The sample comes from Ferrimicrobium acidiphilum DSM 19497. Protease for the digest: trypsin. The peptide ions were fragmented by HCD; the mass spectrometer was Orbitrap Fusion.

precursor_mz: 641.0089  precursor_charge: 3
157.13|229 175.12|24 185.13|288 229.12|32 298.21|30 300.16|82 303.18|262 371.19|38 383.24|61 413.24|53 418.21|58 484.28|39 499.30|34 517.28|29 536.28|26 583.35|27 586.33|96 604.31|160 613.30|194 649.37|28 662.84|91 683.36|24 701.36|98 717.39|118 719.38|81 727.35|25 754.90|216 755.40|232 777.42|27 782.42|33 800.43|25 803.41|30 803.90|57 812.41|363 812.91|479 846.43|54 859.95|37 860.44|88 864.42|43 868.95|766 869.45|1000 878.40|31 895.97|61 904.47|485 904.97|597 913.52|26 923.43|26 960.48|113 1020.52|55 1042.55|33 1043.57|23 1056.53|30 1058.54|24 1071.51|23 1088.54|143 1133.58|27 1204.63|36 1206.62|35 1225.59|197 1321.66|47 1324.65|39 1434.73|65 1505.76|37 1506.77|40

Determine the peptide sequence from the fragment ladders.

Precursor at m/z 641.0089 and 3+, hence neutral mass 1920.005 Da.

y-ion series, C-terminus onward, starting at 19.018 (water plus a proton):
y1 175.12: +156.10 = R
y2 303.18: +128.06 = Q
y3 418.21: +115.03 = D
y4 517.28: +99.07 = V
y5 604.31: +87.03 = S
y6 717.39: +113.08 = L/I
y7 846.43: +129.04 = E
y8 960.48: +114.05 = N
y9 1088.54: +128.06 = Q
y10 1225.59: +137.05 = H
y11 1324.65: +99.06 = V
From the last y ion to the intact peptide (MH+): 596.36 = residues not identified by this step

b ions, from the N-terminus, starting at a proton (1.007):
b2 185.13: +184.12 = a gap that fits A + L/I (order open)
b3 298.21: +113.08 = L/I
b4 413.24: +115.03 = D
b5 484.28: +71.04 = A
b? 1204.63: +720.35 = residues not identified by this step

Across the two ladders, b 484.28 to the complement of y 1324.65: 113.09 = L/I

That gives [184.12]LDALVHQNELSVDQR; these steps do not settle the rest. Each L may be isoleucine.

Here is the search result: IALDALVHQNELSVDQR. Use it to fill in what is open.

184.12 Da is IA, whose residues add up to 184.121.
Peptide mass: 1920.006 Da (calculated).

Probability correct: 0.99
Annotated peaks:
m/z 175.12: y1 +R
m/z 303.18: y2 +Q
m/z 418.21: y3 +D
m/z 517.28: y4 +V
m/z 604.31: y5 +S
m/z 717.39: y6 +L
m/z 846.43: y7 +E
m/z 960.48: y8 +N
m/z 1088.54: y9 +Q
m/z 1225.59: y10 +H
m/z 613.30: y10(2+)
m/z 1324.65: y11 +V
m/z 662.84: y11(2+)
m/z 719.38: y12(2+) +L
m/z 754.90: y13(2+) +A
m/z 812.41: y14(2+) +D
m/z 868.95: y15(2+) +L
m/z 904.47: y16(2+) +A
m/z 185.13: b2 +IA
m/z 298.21: b3 +L
m/z 413.24: b4 +D
m/z 484.28: b5 +A
m/z 1204.63: b11
m/z 1071.51: y9-NH3
m/z 803.41: y14-H2O(2+)
m/z 803.90: y14-NH3(2+)
m/z 859.95: y15-H2O(2+)
m/z 860.44: y15-NH3(2+)
m/z 895.97: y16-NH3(2+)
m/z 157.13: a2
m/z 229.12: LD internal
m/z 300.16: ALD internal
m/z 371.19: ALDA internal
m/z 755.40: y13(2+) M+1
m/z 812.91: y14(2+) M+1
m/z 869.45: y15(2+) M+1
m/z 904.97: y16(2+) M+1